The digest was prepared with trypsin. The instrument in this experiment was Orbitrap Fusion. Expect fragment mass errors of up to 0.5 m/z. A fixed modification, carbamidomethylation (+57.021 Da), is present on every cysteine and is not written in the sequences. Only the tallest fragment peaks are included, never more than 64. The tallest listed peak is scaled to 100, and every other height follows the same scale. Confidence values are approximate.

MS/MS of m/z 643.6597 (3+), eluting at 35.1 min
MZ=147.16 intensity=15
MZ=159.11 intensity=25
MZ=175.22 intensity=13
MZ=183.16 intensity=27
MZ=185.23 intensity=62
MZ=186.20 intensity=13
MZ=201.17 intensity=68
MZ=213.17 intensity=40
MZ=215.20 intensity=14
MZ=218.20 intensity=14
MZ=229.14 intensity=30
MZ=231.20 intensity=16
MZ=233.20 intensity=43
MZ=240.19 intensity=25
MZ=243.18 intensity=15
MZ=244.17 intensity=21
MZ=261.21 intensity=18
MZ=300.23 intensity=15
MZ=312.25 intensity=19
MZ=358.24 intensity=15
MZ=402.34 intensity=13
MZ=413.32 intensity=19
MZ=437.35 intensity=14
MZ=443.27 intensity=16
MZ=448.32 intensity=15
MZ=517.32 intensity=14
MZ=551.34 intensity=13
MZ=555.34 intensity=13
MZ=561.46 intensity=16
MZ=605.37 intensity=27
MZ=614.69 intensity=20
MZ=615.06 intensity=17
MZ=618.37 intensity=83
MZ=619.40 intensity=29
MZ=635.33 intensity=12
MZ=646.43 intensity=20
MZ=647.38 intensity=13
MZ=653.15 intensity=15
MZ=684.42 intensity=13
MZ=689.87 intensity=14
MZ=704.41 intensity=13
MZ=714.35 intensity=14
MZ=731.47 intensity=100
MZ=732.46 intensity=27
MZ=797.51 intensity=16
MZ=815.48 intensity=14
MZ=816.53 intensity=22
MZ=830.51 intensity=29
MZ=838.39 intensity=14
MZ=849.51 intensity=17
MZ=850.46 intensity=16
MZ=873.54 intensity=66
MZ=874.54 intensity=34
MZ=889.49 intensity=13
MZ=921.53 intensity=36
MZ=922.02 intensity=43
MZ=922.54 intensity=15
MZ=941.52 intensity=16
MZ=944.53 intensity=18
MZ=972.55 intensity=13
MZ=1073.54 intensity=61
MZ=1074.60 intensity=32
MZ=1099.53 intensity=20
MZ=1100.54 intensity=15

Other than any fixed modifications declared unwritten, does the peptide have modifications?
None.

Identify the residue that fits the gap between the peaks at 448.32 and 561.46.
Gap: 113.14 | Match: leucine or isoleucine (L/I) | Residue mass: 113.08

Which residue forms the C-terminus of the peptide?
K = lysine.

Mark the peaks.
147.16 → y1 +K
218.20 → y2 +A
448.32 → y4 +DD
561.46 → y5 +L
618.37 → y6 +G
731.47 → y7 +I
830.51 → y8 +V
1073.54 → y10 +DQ
1099.53 → b9
201.17 → y2-NH3
941.52 → y9-NH3
240.19 → b2-H2O
551.34 → b5-H2O
159.11 → imm(W)
619.40 → y6 iso1
732.46 → y7 iso1
1074.60 → y10 iso1
1100.54 → b9 iso1

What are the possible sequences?
EKPDVTWDQVIGLDDAK
Confidence: 99%

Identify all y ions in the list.
y1, y2, y4, y5, y6, y7, y8 and y10.

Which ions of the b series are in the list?
b9.

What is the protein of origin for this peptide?
AAA ATPase central domain protein (Nmar_1088, A9A4K6), residues 111 to 127.